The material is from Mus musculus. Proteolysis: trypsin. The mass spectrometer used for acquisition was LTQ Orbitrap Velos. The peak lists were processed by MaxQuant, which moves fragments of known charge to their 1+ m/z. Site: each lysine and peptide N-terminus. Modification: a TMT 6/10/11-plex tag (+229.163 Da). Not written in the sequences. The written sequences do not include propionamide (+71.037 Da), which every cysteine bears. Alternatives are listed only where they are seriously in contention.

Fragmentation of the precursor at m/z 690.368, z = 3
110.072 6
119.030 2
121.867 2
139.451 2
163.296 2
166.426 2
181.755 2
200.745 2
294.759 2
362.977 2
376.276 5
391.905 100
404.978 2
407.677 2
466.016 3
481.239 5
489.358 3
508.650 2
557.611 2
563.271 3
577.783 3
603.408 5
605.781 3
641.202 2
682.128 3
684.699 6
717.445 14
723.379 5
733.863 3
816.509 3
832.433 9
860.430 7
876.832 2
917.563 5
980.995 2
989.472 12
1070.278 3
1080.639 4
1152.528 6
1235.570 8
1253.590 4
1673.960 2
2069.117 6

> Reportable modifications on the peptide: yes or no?
No modification to report.

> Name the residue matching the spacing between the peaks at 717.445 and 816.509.
The match is valine (V): gap 99.064, residue mass 99.068.

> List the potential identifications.
VYCGHEYTVNNLK, probability 0.99

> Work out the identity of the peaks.
mz,ion
376.276,y1
489.358,y2
603.408,y3
717.445,y4
816.509,y5
917.563,y6
1080.639,y7
723.379,b4
860.430,b5
989.472,b6
1152.528,b7
1253.590,b8
733.863,b10 2+
1235.570,b8-H2O
832.433,a5
684.699,precursor-NH3 3+
110.072,imm. H

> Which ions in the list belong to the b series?
b4, b5, b6, b7, b8 and b10.